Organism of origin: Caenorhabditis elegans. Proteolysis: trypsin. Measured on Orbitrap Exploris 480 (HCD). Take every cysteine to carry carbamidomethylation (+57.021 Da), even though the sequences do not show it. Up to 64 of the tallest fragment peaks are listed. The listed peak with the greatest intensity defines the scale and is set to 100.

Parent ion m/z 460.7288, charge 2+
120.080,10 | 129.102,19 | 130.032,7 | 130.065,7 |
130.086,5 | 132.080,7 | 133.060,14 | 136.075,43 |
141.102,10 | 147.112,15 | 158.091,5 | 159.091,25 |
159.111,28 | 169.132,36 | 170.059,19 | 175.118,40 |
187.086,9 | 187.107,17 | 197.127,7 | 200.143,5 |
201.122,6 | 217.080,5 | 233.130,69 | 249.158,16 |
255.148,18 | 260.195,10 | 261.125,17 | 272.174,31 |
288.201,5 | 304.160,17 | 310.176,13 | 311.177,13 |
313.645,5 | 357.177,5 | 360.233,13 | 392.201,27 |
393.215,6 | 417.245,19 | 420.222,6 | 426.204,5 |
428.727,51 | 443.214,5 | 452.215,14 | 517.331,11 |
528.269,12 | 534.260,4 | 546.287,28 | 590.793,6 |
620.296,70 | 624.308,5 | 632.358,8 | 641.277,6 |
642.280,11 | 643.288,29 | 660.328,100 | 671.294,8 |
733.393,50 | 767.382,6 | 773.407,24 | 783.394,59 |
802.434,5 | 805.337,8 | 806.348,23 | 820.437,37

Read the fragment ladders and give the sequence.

Charge 2+ and m/z 460.7288 put the neutral mass of the precursor at 919.443 Da.

y ions: C-terminus first, starting mass water plus a proton (19.018):
y1 175.118: +156.100 = R
y2 304.160: +129.042 = E
y3 417.245: +113.085 = L/I
y4 546.287: +129.042 = E
y5 660.328: +114.041 = N
y6 773.407: +113.079 = L/I
Last y -> MH+ (whole peptide): 147.04 = M(+15.99)

Sequence matched: M[+15.9949]LNELER (theoretical mass 919.443 Da). Caveat: nothing in these steps tells L from I.

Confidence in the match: 99%
Matched peaks: y1 = 175.118, y2 = 304.160, y3 = 417.245, y4 = 546.287, y5 = 660.328, y6 = 773.407, b2 = 261.125, y1-NH3 = 158.091, b2-CH4SO = 197.127, a2 = 233.130, parent-CH4SO++ = 428.727, parent-NH3++ = 452.215, internal-LNE = 357.177